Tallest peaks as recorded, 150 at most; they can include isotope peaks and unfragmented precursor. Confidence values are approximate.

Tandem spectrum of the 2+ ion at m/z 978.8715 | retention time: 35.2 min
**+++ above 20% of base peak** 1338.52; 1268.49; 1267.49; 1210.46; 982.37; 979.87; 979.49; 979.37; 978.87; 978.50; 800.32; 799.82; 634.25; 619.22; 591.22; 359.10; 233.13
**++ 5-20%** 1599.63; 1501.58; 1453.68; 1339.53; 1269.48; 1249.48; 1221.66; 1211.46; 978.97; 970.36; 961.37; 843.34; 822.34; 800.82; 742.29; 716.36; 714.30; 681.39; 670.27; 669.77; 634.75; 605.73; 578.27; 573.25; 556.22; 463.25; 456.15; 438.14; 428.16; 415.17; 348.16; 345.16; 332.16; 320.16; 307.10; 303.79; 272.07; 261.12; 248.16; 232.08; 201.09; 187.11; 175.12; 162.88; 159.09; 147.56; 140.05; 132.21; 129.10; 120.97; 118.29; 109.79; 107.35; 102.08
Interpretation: C[Carbamidomethyl]Q[Ammonia-loss]SPYAGPMC[Carbamidomethyl]EDDRC[Carbamidomethyl]K, 90%
Molecular formula: C77H117N23O29S4
Precursor mass error: +0.7 ppm
Bond coverage: 10 of 15
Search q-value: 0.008
Identified fragments: y10 1267.49, parent++ 978.87, parent++ iso1 979.37, y13++ 799.82, y10 iso1 1268.49, y11 1338.52, PY-CO internal 233.13, y13++ iso1 800.32, y9 1210.46, b3 359.10, parent++ iso2 979.87, b5 619.22, a5 591.22, y10++ 634.25, y7 982.37, y9 iso1 1211.46, b4 456.15, y4 578.27, y11++ 669.77, y11 iso1 1339.53, b4-H2O 438.14, PYA internal 332.16, y3 463.25, y9++ 605.73, y10-H2O 1249.48, y11++ iso1 670.27, b2 272.07, y10++ iso1 634.75, y13++ iso2 800.82, a4 428.16, y12 1501.58, y14++ 843.34, PY internal 261.12, parent-NH3++ 970.36, y12-H2O++ 742.29, y1-H2O 129.10, y6 822.34, SPY internal 348.16

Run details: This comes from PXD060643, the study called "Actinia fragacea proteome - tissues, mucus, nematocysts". The sample was taken from Actinia fragacea. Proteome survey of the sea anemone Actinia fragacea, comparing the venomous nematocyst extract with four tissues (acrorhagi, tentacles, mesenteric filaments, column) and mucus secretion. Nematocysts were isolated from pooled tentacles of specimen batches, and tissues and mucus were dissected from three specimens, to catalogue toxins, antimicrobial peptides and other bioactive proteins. Sample conditions: extract: SDT buffer protein extract, trypsin digest. Digestion of the proteins employed trypsin. Instrument and fragmentation method: Q Exactive HF, HCD.